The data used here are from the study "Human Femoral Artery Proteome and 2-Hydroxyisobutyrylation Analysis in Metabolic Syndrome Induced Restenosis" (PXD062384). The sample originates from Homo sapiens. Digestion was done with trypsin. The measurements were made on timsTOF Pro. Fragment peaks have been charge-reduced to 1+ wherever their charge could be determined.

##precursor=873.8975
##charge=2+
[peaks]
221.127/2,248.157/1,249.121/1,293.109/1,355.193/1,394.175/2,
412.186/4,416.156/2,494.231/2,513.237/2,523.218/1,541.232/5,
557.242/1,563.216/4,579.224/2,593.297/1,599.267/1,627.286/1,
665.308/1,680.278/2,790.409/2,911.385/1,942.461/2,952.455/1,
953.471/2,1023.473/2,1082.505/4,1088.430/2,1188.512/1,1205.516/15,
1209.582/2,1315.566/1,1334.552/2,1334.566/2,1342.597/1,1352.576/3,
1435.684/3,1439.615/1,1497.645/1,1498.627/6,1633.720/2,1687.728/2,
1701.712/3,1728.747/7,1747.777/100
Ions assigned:
248.157  y2+ +TK
494.231  y4+ +MD
593.297  y5+ +V
952.455  y8+ +DIM
1209.582  y10+ +KE
1435.684  y12+ +PE
1023.473  b9+
627.286  b11++ +MV
Possible identities: {"Q(-nh3)AEPEKEDIMVMDTK": 0.40}